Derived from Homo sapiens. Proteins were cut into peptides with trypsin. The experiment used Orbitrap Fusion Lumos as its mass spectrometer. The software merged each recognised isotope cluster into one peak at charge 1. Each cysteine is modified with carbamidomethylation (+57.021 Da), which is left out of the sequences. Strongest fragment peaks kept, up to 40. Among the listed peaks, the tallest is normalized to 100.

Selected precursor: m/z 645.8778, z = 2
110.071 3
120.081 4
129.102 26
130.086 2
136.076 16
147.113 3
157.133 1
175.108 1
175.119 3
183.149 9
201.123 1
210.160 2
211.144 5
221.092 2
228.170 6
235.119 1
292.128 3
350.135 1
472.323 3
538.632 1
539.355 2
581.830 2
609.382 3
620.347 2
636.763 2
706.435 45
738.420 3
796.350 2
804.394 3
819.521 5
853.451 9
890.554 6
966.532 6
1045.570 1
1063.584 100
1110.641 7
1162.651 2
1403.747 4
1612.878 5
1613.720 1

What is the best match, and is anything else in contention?
KVPLDMSLFLK
How sure: 99%

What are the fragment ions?
147.113 (y1 +K) | 738.420 (y6) | 853.451 (y7 +D) | 966.532 (y8 +L) | 1063.584 (y9 +P) | 1162.651 (y10 +V) | 581.830 (y10 2+) | 228.170 (b2 +KV) | 129.102 (y1-H2O) | 130.086 (y1-NH3) | 1045.570 (y9-H2O) | 210.160 (b2-H2O) | 211.144 (b2-NH3) | 201.123 (internal SL) | 120.081 (Imm-F)